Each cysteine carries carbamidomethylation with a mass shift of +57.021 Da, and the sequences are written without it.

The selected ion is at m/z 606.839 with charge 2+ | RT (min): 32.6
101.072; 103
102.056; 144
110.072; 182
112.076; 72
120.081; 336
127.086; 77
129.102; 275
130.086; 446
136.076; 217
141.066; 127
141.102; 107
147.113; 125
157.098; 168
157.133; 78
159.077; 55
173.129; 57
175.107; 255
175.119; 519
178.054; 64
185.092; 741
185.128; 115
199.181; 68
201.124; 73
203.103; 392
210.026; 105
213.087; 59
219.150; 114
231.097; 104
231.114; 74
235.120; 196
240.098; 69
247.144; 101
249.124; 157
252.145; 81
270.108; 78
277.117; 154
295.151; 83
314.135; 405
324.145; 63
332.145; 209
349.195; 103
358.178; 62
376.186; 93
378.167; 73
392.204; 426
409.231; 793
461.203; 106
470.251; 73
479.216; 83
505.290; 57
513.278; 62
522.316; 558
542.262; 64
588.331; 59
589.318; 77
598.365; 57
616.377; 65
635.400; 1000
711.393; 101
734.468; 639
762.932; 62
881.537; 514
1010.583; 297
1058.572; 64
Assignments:
- 175.119: y1
- 409.231: y3
- 522.316: y4
- 635.400: y5
- 734.468: y6
- 881.537: y7
- 1010.583: y8
- 203.103: b2
- 332.145: b3
- 479.216: b4
- 295.151: y2-NH3
- 392.204: y3-NH3
- 505.290: y4-NH3
- 185.092: b2-H2O
- 314.135: b3-H2O
- 461.203: b4-H2O
- 175.107: a2
- 213.087: internal-TE-H2O
- 219.150: internal-FV-CO
- 231.097: internal-TE
- 235.120: internal-PH
- 247.144: internal-FV
- 249.124: internal-EF-CO
- 277.117: internal-EF
- 358.178: internal-EFV-H2O
- 376.186: internal-EFV
- 378.167: internal-TEF
- 102.056: immonium E
- 110.072: immonium H
- 120.081: immonium F
Assignment: TTEFVILPHR
ID confidence: 99%
Formula: C56H89N15O15; Calculated mass: 1211.6663 Da; Matched intensity: 72%; Cleavages seen: 7 of 9; Measured neutral mass: 1211.663 Da; Order taken from the database: P8-H9

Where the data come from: The material is from Homo sapiens. Conditions of this sample: material: ejaculated spermatozoa. Protease used: trypsin. Frag. method: HCD.